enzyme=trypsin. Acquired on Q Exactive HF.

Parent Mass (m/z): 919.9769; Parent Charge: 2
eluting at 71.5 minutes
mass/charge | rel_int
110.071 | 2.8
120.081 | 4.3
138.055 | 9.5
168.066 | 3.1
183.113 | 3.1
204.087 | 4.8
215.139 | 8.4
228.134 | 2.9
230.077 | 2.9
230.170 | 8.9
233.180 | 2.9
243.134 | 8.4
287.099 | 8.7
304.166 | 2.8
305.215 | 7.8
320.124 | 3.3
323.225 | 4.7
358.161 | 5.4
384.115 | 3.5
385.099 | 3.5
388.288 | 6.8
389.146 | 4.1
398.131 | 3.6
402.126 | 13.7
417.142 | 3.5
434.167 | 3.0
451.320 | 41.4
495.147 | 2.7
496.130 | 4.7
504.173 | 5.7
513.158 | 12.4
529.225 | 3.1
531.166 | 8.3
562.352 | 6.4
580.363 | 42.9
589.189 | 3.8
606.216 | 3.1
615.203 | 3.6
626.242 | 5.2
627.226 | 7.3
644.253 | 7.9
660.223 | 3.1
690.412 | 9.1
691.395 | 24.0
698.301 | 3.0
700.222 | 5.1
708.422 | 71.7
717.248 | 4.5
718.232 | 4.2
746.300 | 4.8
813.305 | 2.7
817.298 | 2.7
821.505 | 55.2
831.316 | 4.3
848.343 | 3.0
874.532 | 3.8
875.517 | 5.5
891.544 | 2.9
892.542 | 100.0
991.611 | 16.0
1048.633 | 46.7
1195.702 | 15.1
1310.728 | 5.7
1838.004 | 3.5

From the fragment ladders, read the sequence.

Given a precursor m/z of 919.9769 and a charge of 2+, the neutral mass equals 1837.939 Da.

The y ions, taken from the C-terminus, build up from water plus a proton (19.018):
y1 451.320: +432.302 = K(+304.21)
y2 580.363: +129.043 = E
y3 708.422: +128.059 = Q
y4 821.505: +113.083 = L/I
y5 892.542: +71.037 = A
y6 991.611: +99.069 = V
y7 1048.633: +57.022 = G
y8 1195.702: +147.069 = F
y9 1310.728: +115.026 = D
Last y ion to MH+: 528.22 = an unread stretch

In the b series, reading runs from the N-terminus and begins at a proton (1.007):
b2 243.134: +242.127 = possibly E + L/I
b3 358.161: +115.027 = D
b5 529.225: +171.064 = possibly G + N
b6 644.253: +115.028 = D
b8 848.343: +204.090 = possibly F + G

So far the sequence reads <gap 242.127>D<gap 171.064>DFGVALQEK(tmtpro), with masses in place of the unread parts. L = Leu or Ile.

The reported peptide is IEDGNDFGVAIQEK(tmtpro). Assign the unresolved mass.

Gap 242.127 -> IE (242.127)
Gap 171.064 -> GN (171.064)
Total: 1837.938 Da calculated, 1837.939 Da from the precursor.

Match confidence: 99%
Explained peaks: y1 at 451.320, y2 at 580.363, y3 at 708.422, y4 at 821.505, y5 at 892.542, y6 at 991.611, y7 at 1048.633, y8 at 1195.702, y9 at 1310.728, b2 at 243.134, b3 at 358.161, b5 at 529.225, b6 at 644.253, b8 at 848.343, y2-H2O at 562.352, y3-H2O at 690.412, y3-NH3 at 691.395, y5-H2O at 874.532, y5-NH3 at 875.517, b6-H2O at 626.242, b6-NH3 at 627.226, b8-NH3 at 831.316, a2 at 215.139, internal GVA at 228.134, internal ND at 230.077, internal DGN at 287.099, internal FGV at 304.166, internal DFG at 320.124, internal DGND at 402.126, internal GNDF at 434.167, imm(F) at 120.081, tag ion at 305.215